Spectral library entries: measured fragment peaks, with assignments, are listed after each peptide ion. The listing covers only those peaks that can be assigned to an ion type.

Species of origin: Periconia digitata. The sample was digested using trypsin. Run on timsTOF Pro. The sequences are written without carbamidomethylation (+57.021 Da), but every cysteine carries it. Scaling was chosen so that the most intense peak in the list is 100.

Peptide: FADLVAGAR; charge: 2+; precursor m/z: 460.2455
219.11 2 b2
286.15 1 y3-NH3
300.15 2 ADL internal
303.18 4 y3
334.14 19 b3
374.21 21 y4
399.22 2 ADLV internal
447.22 5 b4
473.28 37 y5
569.34 3 y6-NH3
586.36 32 y6
674.35 3 b7
701.39 100 y7
754.42 2 y8-H2O
772.43 49 y8
Reliability: almost certain, 99%

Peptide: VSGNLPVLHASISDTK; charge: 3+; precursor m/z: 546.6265
429.71 2 y8²⁺
471.26 4 b5
513.61 2 y15³⁺
518.30 2 PVLHA internal
640.86 9 y12²⁺
650.33 2 y6
717.87 3 y14-NH3²⁺
721.38 3 y7
761.40 2 y15-NH3²⁺
858.43 10 y8
971.52 5 y9
1070.58 4 y10
1167.62 100 y11
1451.77 66 y14
1538.80 95 y15
Reliability: almost certain, 99%